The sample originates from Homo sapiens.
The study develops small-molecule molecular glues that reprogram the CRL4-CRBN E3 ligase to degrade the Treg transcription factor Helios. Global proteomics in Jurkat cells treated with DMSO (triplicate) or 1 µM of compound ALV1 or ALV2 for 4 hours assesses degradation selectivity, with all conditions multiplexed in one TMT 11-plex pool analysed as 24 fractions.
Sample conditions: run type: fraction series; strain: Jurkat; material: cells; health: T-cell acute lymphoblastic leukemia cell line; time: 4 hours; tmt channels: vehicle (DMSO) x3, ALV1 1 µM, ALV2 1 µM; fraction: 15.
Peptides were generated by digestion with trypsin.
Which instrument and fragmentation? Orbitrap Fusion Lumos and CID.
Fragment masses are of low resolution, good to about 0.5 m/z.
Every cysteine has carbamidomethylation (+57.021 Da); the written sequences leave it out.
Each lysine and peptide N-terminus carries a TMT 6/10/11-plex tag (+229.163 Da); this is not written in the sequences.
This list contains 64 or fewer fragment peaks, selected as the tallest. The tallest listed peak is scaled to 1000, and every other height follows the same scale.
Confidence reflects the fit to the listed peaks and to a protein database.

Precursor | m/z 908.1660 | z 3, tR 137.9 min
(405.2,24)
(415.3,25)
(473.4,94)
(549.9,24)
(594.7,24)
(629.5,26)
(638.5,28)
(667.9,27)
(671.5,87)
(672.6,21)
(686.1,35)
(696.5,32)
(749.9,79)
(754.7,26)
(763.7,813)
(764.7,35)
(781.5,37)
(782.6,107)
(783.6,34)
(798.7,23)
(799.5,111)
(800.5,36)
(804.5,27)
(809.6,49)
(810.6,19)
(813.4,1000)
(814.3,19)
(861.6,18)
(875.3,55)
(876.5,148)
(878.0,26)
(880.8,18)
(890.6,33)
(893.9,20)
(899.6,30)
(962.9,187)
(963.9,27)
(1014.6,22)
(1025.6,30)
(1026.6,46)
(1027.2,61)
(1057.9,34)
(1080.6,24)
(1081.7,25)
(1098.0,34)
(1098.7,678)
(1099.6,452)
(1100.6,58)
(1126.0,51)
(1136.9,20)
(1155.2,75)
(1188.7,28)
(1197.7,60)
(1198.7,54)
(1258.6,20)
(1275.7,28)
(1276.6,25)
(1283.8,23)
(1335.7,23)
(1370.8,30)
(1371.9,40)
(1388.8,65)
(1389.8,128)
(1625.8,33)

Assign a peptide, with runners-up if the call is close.
NAPALISEYSLHVPSDQPTPK (confidence 0.99)

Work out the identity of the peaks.
b(2) 415.3, y(2) 473.4, y(8)++ 549.9, b(10)-H2O++ 629.5, b(10)++ 638.5, y(10)++ 667.9, y(4) 671.5, y(4) M+1 672.6, b(11)-H2O++ 686.1, b(5) 696.5, b(12)++ 763.7, y(5)-NH3 782.6, y(5)-NH3 M+1 783.6, y(5) 799.5, y(5) M+1 800.5, b(6) 809.6, b(6) M+1 810.6, b(13)++ 813.4, b(16)++ 962.9, b(8) 1025.6, b(17)++ 1026.6, y(8)-H2O 1080.6, y(8)-NH3 1081.7, y(8) 1098.7, y(8) M+1 1099.6, b(9) 1188.7, y(9) 1197.7, y(9) M+1 1198.7, b(10) 1275.7, b(10) M+1 1276.6, b(11)-H2O 1370.8, b(11) 1388.8

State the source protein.
Inositol 1,4,5-trisphosphate receptor-interacting protein (ITPRIP, Q8IWB1), residues 526 to 546.

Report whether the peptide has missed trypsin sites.
Count: 0.

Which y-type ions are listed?
y2, y4, y5, y8, y9 and y10.